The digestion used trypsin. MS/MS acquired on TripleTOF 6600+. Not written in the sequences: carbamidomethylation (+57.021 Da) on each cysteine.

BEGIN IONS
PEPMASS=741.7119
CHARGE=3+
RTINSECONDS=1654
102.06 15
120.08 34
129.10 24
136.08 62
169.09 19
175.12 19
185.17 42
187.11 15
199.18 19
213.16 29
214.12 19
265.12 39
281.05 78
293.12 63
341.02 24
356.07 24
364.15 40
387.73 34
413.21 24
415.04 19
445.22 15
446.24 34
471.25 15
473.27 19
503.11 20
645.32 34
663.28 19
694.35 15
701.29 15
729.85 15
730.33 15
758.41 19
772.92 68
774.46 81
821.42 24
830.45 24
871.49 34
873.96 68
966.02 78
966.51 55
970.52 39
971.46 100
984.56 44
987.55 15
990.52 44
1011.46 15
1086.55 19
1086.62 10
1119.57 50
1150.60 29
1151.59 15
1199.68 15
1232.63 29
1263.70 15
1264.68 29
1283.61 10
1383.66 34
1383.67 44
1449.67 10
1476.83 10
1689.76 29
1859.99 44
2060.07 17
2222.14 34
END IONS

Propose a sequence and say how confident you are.
YEALSDPSKLESEPELFIR
Confidence: 0.99
Not ruled out: none found

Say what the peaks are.
102.06 is immonium E | 120.08 is immonium F | 136.08 is immonium Y | 175.12 is y1 | 265.12 is a2 | 293.12 is b2 | 364.15 is b3 | 387.73 is y6^2 | 413.21 is internal LSDP | 772.92 is y13^2 | 774.46 is y6 | 821.42 is y14-H2O^2 | 873.96 is y15^2 | 966.02 is y17^2 | 990.52 is y8 | 1086.55 is b10-H2O | 1119.57 is y9 | 1449.67 is b13 | 1859.99 is y16 | 2060.07 is y18

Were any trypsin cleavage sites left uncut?
Missed cleavages: 1; C-terminal to K9.

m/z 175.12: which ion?
That's y1 at m/z 175.12, in other words the last residue (R), charge 1+.

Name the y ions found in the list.
y1, y6, y8, y9, y13, y15, y16, y17 and y18.

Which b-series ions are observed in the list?
b2, b3 and b13.